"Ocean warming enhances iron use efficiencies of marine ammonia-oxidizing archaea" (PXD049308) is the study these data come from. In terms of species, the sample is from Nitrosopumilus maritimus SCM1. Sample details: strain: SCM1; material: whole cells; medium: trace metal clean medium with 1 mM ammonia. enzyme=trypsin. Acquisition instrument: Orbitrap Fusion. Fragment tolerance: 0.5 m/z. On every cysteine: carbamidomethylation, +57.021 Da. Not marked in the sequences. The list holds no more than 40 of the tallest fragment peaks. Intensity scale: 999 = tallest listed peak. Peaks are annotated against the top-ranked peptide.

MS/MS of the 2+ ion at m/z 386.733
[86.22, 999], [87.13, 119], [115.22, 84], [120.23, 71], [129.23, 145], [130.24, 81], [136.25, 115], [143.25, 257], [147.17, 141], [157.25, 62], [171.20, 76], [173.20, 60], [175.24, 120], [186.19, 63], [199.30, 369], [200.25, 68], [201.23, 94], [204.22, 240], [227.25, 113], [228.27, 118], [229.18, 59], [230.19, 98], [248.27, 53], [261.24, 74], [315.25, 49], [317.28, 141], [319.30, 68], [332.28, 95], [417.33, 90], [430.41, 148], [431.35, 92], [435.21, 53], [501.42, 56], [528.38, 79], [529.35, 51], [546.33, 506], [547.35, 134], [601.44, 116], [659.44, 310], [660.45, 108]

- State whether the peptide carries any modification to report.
  No, none.

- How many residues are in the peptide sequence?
  Peptide length = 8 residues.

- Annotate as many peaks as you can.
  147.17 [y1 +K] | 204.22 [y2 +G] | 317.28 [y3 +I] | 430.41 [y4 +L] | 115.22 [b2 +GG] | 230.19 [b3 +D] | 129.23 [y1-H2O] | 186.19 [y2-H2O] | 315.25 [a4] | 86.22 [imm L/I]

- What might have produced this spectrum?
  GGDILIGK
Match confidence: very strong
Alternative assignments: n/a

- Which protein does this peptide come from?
  DNA-directed RNA polymerase subunit beta (Nmar_0347, A9A459), residues 801 to 808.

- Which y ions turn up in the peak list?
  y1, y2, y3 and y4.

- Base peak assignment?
  Ion: imm L/I. m/z: 86.22. Corresponds to the immonium ion of leucine or isoleucine.

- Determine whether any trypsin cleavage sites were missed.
  Zero.